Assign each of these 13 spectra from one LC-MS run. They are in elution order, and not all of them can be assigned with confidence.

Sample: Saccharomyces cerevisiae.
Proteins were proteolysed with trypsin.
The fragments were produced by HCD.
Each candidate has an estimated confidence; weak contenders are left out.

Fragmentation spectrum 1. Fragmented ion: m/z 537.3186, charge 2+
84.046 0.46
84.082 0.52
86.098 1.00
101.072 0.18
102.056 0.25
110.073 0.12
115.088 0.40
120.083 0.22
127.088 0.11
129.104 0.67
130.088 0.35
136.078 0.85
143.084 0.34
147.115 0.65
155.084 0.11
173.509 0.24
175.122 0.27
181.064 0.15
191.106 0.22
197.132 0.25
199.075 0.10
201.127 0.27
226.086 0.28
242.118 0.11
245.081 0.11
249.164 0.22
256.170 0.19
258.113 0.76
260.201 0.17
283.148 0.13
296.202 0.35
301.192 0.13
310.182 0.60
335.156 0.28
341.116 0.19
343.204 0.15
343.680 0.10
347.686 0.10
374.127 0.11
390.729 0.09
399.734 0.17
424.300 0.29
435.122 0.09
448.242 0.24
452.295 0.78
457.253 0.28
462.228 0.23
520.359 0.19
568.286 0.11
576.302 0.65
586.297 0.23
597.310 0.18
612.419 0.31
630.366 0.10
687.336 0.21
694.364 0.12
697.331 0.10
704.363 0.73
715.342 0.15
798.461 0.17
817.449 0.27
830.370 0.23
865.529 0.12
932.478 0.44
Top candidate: unidentified

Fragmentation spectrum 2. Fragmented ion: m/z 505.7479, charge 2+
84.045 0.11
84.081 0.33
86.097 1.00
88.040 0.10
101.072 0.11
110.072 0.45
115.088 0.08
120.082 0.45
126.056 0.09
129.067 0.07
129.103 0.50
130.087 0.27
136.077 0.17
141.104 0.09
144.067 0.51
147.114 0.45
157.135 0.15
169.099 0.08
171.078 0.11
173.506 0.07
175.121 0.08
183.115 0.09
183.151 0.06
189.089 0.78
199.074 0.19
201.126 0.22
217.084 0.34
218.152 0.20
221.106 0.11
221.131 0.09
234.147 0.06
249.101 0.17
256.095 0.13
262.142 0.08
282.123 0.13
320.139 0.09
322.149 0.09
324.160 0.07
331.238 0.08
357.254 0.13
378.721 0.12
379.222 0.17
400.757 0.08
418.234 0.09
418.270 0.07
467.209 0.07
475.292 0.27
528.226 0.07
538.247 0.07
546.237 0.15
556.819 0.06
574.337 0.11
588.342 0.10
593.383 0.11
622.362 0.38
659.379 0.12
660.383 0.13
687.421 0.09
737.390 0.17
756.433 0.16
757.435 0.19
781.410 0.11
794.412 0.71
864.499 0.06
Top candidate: DTGDFGSIAK
Probability correct: 99%
Modified residues: none | Molecular formula: C43H67N11O17 | Precursor error: +9.5 ppm | Residues the ladder does not order: D1-T2
Assigned peaks: 86.097 imm(L/I) | 189.089 a2 | 794.412 y8 | 129.103 y1-H2O | 120.082 imm(F) | 147.114 y1 | 622.362 y6 | 217.084 b2 | 84.081 imm(K-NH3) | 130.087 y1-NH3 | 475.292 y5 | 201.126 y2-NH3 | 218.152 y2 | 199.074 b2-H2O | 737.390 y7 | 256.095 b3-H2O | 88.040 a1 | 331.238 y3 | 418.270 y4

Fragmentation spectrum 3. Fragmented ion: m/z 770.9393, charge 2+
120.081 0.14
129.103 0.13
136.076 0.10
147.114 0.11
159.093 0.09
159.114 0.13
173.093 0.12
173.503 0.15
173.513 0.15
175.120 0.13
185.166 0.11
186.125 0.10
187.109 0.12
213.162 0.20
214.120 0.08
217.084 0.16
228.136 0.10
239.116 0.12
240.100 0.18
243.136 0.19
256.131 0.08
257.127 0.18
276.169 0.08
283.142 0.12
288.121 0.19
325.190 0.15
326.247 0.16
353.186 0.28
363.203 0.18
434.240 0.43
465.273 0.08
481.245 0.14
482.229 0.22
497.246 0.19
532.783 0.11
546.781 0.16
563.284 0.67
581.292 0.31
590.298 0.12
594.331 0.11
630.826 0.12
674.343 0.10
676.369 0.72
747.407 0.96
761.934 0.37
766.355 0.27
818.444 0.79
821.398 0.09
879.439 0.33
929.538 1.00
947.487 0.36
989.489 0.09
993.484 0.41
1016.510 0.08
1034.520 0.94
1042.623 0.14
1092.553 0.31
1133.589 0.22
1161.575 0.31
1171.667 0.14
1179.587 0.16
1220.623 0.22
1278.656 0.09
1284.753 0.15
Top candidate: QQIEIPEGVTVSIK
Probability correct: 90%
Modified residues: none | Molecular formula: C68H117N17O23 | Precursor error: +8.6 ppm | Residues the ladder does not order: P6-I13
Assigned peaks: 929.538 y9 | 761.934 p-H2O++ | 353.186 b3-NH3 | 482.229 b4-NH3 | 257.127 b2 | 240.100 b2-NH3 | 1284.753 y12 | 481.245 b4-H2O | 1171.667 y11 | 1042.623 y10 | 129.103 y1-H2O | 239.116 b2-H2O | 147.114 y1 | 594.331 b5-H2O | 465.273 y9++

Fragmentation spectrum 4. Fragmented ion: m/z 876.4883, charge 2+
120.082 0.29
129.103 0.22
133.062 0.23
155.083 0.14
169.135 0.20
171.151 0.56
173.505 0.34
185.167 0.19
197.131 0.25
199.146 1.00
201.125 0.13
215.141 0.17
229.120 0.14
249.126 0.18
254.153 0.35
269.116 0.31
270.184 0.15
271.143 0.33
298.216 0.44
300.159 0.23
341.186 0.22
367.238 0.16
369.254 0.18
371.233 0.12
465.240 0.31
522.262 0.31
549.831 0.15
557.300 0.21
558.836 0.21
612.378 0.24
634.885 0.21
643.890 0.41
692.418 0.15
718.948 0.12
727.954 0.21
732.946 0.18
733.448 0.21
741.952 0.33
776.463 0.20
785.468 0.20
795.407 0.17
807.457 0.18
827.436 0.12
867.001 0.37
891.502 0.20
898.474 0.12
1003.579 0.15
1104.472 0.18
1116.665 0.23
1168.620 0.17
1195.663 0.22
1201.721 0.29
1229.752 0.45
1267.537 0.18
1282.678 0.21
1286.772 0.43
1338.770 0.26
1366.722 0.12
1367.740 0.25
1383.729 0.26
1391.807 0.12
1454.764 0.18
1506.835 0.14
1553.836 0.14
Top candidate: VVVATSSSLLHTPVDLN
Probability correct: 99%
Modified residues: none | Molecular formula: C77H130N20O26 | Precursor error: +8.9 ppm | Residues the ladder does not order: S6-L10, H11-T12, P13-V14
Assigned peaks: 199.146 b2 | 171.151 a2 | 298.216 b3 | 1383.729 y13 | 133.062 y1 | 557.300 y5 | 1282.678 y12 | 1454.764 y14 | 369.254 b4 | 795.407 y7 | 270.184 int VVA | 229.120 y2-NH3 | 1553.836 y15 | 1506.835 b15 | 371.233 int VVAT | 1391.807 b14

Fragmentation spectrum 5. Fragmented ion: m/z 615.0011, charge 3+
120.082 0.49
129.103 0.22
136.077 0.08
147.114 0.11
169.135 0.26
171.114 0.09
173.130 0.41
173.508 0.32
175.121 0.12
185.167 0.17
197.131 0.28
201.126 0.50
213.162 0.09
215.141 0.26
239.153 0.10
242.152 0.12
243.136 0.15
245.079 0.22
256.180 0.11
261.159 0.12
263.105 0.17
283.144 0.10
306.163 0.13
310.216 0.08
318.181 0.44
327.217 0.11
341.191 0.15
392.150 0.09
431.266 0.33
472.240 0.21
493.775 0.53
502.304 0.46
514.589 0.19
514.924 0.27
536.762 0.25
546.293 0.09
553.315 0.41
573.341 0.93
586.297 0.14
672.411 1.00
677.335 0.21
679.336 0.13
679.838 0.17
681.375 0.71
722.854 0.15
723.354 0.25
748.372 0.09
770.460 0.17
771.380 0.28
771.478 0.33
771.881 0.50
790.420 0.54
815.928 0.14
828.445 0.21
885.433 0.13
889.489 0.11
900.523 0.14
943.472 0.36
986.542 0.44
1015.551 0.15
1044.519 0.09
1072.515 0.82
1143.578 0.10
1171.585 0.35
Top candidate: VRAPEQFDEVVAAIGNK
Probability correct: 99%
Modified residues: none | Molecular formula: C81H131N23O26 | Precursor error: +9.7 ppm | Residues the ladder does not order: V1-R2, P4-E5
Assigned peaks: 672.411 y7 | 573.341 y6 | 1072.515 b9 | 681.375 b6 | 120.082 imm(F) | 502.304 y5 | 318.181 y3 | 553.315 b5 | 943.472 b8 | 1171.585 b10 | 431.266 y4 | 771.478 y8 | 536.762 b9++ | 129.103 y1-H2O | 245.079 int DE | 472.240 b8++ | 828.445 b7 | 263.105 int FD | 341.191 b6++ | 1015.551 y10 | 900.523 y9 | 586.297 b10++ | 242.152 int VAA | 261.159 y2 | 327.217 b3 | 147.114 y1 | 256.180 b2 | 239.153 b2-NH3 | 392.150 int FDE | 1044.519 a9 | 171.114 int VA

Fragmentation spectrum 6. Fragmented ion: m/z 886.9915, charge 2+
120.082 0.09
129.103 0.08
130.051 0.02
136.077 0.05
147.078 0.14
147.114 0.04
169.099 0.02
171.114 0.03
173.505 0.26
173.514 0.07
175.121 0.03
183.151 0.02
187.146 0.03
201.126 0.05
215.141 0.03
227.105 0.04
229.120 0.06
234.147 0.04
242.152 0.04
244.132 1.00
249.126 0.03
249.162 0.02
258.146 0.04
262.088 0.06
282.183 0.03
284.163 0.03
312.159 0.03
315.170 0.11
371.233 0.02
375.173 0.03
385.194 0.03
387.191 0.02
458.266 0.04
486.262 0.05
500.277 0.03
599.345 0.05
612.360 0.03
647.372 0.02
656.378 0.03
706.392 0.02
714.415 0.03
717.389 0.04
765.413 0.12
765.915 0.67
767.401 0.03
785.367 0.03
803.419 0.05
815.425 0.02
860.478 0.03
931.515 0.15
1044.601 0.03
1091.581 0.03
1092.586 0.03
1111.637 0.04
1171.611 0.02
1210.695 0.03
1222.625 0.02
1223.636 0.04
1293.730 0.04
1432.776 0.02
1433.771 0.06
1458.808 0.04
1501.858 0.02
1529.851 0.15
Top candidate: VETGVIKPGMVVTFAPAG
Probability correct: 99%
Modified residues: none | Molecular formula: C81H133N19O23S | Precursor error: +8.0 ppm | Residues the ladder does not order: V1-E2, T3-G4, K7-V11, A17-G18
Assigned peaks: 244.132 y3 | 1529.851 b15 | 147.078 y2 | 315.170 y4 | 120.082 imm(F) | 229.120 b2 | 486.262 b5 | 201.126 a2 | 599.345 b6 | 1111.637 b11 | 1293.730 b13-H2O | 458.266 a5 | 1458.808 b14 | 258.146 int TGV | 249.126 int TF | 656.378 b13++ | 1210.695 b12 | 312.159 b3-H2O | 385.194 int PGMV | 647.372 b13-H2O++ | 1501.858 a15 | 387.191 b4 | 169.099 int AP | 371.233 int TGVI

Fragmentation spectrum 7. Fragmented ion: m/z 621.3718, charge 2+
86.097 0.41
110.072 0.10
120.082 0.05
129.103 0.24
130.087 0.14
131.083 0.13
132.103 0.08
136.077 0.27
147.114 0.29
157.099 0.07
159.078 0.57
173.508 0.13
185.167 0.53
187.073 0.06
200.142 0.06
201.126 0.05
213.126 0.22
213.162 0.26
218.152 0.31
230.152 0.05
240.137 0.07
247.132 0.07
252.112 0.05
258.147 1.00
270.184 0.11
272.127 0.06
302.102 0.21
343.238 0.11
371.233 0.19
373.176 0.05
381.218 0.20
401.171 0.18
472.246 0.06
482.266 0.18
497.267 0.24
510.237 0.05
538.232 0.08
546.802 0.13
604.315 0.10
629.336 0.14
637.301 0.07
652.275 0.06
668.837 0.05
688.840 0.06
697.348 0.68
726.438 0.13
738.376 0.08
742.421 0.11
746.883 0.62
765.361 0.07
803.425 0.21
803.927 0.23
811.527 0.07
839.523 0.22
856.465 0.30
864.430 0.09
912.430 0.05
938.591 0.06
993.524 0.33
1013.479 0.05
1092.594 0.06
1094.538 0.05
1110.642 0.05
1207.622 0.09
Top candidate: YVRPPIIVGDL
Probability correct: 65%
Assigned peaks: 86.097 imm(L/I) | 136.077 imm(Y) | 839.523 b7 | 726.438 b6 | 132.103 y1 | 247.132 y2 | 811.527 a7 | 938.591 b8 | 1110.642 b10

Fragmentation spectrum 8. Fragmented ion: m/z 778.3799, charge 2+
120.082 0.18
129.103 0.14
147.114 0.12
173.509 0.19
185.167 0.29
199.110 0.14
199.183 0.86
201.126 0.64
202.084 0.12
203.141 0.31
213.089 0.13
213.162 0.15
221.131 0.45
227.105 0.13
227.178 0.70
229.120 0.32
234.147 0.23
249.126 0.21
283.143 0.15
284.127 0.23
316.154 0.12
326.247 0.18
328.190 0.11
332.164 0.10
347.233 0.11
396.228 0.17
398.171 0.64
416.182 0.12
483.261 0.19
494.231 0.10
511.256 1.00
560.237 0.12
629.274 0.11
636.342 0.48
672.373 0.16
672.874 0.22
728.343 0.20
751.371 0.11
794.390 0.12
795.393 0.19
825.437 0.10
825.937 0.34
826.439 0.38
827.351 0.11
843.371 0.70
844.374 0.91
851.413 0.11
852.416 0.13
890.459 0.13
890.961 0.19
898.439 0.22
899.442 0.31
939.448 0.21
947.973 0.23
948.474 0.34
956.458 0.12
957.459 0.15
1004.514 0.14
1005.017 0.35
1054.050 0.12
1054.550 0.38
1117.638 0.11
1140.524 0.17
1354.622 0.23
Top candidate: DPANLPWGSSNVDIA
Probability correct: 99%
Modified residues: none | Molecular formula: C68H102N18O24 | Precursor error: +8.9 ppm | Residues the ladder does not order: D1-P2, P6-W7, S9-D13, I14-A15
Assigned peaks: 511.256 b5 | 398.171 b4 | 203.141 y2 | 284.127 b3 | 483.261 a5 | 213.089 b2 | 794.390 b7 | 851.413 b8 | 494.231 b5-NH3

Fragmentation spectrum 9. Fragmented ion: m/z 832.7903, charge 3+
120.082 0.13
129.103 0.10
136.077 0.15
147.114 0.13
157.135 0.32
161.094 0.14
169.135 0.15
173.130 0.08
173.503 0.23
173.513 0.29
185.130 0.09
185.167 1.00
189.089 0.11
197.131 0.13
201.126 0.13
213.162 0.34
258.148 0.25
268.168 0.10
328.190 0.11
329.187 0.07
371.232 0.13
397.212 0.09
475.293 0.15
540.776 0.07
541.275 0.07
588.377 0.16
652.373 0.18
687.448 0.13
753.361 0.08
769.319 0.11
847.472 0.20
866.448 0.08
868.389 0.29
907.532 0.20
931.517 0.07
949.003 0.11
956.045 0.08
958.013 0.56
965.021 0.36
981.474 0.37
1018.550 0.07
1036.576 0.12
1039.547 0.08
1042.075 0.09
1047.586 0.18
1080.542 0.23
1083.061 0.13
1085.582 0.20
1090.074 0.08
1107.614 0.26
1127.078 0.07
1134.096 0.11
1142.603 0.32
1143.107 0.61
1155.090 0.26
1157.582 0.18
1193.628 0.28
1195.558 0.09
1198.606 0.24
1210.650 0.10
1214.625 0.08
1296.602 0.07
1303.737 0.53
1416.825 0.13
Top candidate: VIDSGDGVTHVIPVAEGYVIGSAIK
Probability correct: 99%
Modified residues: none | Molecular formula: C112H182N28O36 | Precursor error: +8.8 ppm | Residues the ladder does not order: V1-I2, S4-H10, P13-V14, G17-Y18, G21-I24
Assigned peaks: 185.167 a2 | 1143.107 y23++ 13C | 1303.737 y13 | 981.474 b10 | 213.162 b2 | 157.135 int AI-CO | 1142.603 y23++ | 1193.628 b12 | 1107.614 y11 | 258.148 int GVT | 1080.542 b11 | 907.532 y9 | 652.373 y13++ | 588.377 y6 | 475.293 y5 | 136.077 imm(Y) | 169.135 int PV-CO | 687.448 y7 | 201.126 y4-NH3++ | 197.131 int PV | 1416.825 y14 | 147.114 y1 | 1036.576 y10 | 328.190 b3 | 1134.096 y23-NH3++ | 129.103 y1-H2O | 268.168 int PVA | 185.130 int AI | 397.212 b4-H2O | 541.275 b11++ 13C | 540.776 b11++ | 329.187 int IGSA

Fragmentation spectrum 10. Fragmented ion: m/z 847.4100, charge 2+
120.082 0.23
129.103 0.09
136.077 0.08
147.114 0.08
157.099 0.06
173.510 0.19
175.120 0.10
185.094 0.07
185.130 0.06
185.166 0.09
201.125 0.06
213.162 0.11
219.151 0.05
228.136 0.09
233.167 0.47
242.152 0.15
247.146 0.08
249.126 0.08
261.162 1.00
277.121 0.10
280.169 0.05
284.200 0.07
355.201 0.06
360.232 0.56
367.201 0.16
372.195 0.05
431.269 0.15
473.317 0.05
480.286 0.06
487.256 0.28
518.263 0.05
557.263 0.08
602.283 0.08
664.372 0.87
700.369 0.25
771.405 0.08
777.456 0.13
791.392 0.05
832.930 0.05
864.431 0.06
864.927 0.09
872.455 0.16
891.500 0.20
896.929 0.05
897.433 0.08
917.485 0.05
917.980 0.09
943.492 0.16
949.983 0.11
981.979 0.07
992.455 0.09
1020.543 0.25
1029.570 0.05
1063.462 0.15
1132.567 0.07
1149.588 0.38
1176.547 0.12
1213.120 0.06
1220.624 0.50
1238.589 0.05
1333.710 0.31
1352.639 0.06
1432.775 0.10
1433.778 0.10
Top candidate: EFLQLCMNIDPNEK
Probability correct: 65%
Assigned peaks: 487.256 y4 | 120.082 imm(F) | 1063.462 y9 | 1176.547 y10 | 277.121 b2 | 129.103 y1-H2O | 249.126 a2 | 147.114 y1 | 602.283 y5 | 518.263 b4 | 372.195 b3-H2O

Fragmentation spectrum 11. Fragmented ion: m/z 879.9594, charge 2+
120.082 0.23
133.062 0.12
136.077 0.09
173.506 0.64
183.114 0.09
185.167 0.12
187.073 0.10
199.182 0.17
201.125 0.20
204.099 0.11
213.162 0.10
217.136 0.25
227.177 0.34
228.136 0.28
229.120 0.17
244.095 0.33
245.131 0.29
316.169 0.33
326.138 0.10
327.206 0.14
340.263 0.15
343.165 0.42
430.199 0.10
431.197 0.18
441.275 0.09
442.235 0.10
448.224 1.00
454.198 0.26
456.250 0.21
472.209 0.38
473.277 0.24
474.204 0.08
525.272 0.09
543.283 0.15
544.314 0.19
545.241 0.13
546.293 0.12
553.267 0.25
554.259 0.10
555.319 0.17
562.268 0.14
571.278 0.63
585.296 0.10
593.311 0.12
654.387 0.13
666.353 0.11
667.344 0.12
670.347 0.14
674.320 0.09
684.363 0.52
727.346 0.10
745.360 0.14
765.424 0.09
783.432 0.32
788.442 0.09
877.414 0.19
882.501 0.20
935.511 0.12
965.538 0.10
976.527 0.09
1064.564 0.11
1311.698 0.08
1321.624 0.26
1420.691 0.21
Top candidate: EVDQVIVVTVDNPFAN
Probability correct: 99%
Modified residues: none | Molecular formula: C78H123N19O27 | Precursor error: +11.7 ppm | Residues the ladder does not order: E1-V2, D3-Q4, T9-D11, P13-F14
Assigned peaks: 448.224 y4 | 571.278 b5 | 684.363 b6 | 343.165 int VDQ | 472.209 b4 | 244.095 int DQ | 316.169 int PFA | 783.432 b7 | 245.131 int PF | 228.136 int QV | 454.198 b4-H2O | 553.267 b5-H2O | 217.136 int PF-CO | 120.082 imm(F) | 456.250 int DQVI | 882.501 b8 | 201.125 a2 | 877.414 y8 | 431.197 y4-NH3 | 229.120 b2 | 543.283 a5 | 562.268 y5 | 545.241 y5-NH3 | 133.062 y1 | 185.167 int VI-CO | 666.353 b6-H2O | 204.099 y2 | 187.073 y2-NH3 | 326.138 b3-H2O | 213.162 int VI | 430.199 int TVDN | 965.538 b9-H2O | 442.235 int VDQV | 765.424 b7-H2O | 474.204 int DNPF | 1311.698 b12

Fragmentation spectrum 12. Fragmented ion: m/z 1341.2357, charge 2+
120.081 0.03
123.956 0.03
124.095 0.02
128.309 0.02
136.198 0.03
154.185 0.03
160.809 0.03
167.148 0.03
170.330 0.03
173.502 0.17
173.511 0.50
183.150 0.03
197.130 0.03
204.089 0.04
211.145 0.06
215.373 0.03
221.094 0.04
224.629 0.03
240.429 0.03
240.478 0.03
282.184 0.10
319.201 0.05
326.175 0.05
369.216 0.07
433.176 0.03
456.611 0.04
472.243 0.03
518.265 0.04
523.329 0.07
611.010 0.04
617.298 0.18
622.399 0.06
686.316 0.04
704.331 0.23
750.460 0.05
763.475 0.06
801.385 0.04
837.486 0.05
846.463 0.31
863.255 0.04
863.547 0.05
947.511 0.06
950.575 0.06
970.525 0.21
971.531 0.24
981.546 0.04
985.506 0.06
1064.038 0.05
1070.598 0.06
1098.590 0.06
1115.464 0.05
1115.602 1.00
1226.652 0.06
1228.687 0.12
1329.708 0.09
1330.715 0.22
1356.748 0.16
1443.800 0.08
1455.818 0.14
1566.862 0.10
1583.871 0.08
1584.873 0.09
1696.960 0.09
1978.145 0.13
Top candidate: GYDPLASPALLQVQIPATPTSLETAK
Probability correct: 99%
Modified residues: none | Molecular formula: C121H197N29O39 | Precursor error: +9.1 ppm | Residues the ladder does not order: G1-Y2, D3-P4, L5-A6, A9-L10, P16-A17, P19-E23, T24-K26
Assigned peaks: 1115.602 y11 | 846.463 y8 | 704.331 b7 | 617.298 b6 | 1356.748 y13 | 1455.818 y14 | 1978.145 y19 | 1228.687 y12 | 282.184 int PLA | 1566.862 b15 | 1584.873 y15 13C | 1696.960 y16 | 1583.871 y15 | 523.329 int PALLQ | 369.216 int PLAS | 985.506 b10 | 947.511 y9 | 1226.652 b12 | 622.399 int PALLQV | 211.145 int PL | 1070.598 a11 | 1098.590 b11 | 326.175 int DPL | 319.201 y3 | 221.094 b2 | 686.316 b7-H2O | 801.385 b8 | 433.176 b4 | 183.150 int PL-CO

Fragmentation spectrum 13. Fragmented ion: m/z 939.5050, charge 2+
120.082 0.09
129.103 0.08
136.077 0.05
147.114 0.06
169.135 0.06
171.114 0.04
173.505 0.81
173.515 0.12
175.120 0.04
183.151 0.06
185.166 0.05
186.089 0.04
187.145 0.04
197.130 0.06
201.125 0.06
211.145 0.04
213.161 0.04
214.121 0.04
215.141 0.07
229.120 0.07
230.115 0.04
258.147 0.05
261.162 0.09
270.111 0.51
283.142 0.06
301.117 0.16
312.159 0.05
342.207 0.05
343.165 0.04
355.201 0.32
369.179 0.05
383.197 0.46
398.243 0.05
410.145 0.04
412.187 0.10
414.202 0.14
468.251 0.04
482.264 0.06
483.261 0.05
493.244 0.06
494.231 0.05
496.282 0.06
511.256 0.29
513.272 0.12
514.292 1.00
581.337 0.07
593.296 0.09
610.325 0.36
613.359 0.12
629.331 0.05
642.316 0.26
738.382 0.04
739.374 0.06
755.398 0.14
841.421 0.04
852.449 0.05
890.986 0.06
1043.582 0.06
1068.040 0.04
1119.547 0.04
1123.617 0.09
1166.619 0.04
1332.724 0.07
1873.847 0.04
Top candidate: DGQLVEIPANEVVPGDIL
Probability correct: 90%
Modified residues: none | Molecular formula: C83H136N20O29 | Precursor error: +9.2 ppm | Residues the ladder does not order: D1-Q3, A9-V12, P14-L18
Assigned peaks: 514.292 y5 | 270.111 int PGD | 383.197 int PGDI | 610.325 int PANEVV | 511.256 int PANEV | 642.316 b6 | 301.117 b3 | 414.202 b4 | 755.398 b7 | 613.359 y6 | 513.272 b5 | 412.187 int PANE | 1123.617 y11 | 283.142 int PAN | 496.282 y5-H2O | 342.207 y3-H2O | 852.449 b8 | 398.243 int GQLV | 369.179 int VPGD | 343.165 int NEV